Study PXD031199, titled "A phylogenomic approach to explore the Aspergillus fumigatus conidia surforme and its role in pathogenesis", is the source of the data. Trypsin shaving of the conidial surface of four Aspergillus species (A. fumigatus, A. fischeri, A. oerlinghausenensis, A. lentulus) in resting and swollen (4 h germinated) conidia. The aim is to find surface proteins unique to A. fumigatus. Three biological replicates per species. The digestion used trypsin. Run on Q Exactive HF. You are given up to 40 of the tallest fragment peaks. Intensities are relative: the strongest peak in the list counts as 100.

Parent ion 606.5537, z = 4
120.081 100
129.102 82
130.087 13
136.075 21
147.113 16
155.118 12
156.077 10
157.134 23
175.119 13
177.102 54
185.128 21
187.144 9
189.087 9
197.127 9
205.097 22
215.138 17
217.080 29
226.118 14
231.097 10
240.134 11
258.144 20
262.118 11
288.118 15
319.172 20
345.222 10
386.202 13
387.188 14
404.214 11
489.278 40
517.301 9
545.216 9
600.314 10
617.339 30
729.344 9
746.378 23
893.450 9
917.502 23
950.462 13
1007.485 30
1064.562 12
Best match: LADKEGDTEITDAFGNKTIQEK
Chance of being right: 90%
Mods: none
Molecular formula: C103H167N27O40
Precursor mass error: -0.3 ppm
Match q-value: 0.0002
Measured neutral mass: 2422.186 Da
Residues the ladder does not order: L1-A2, D3-D7, T8-A13, G15-T18, Q20-E21
Explained peaks: 120.08 immonium F, 129.10 y1-H2O, 157.13 a2, 917.50 y8, 185.13 b2, 258.14 y2-H2O, 147.11 y1, 288.12 internal-TDA, 387.19 y3-NH3, 130.09 y1-NH3, 386.20 y3-H2O, 1064.56 y9, 404.21 y3, 517.30 y4, 729.34 b7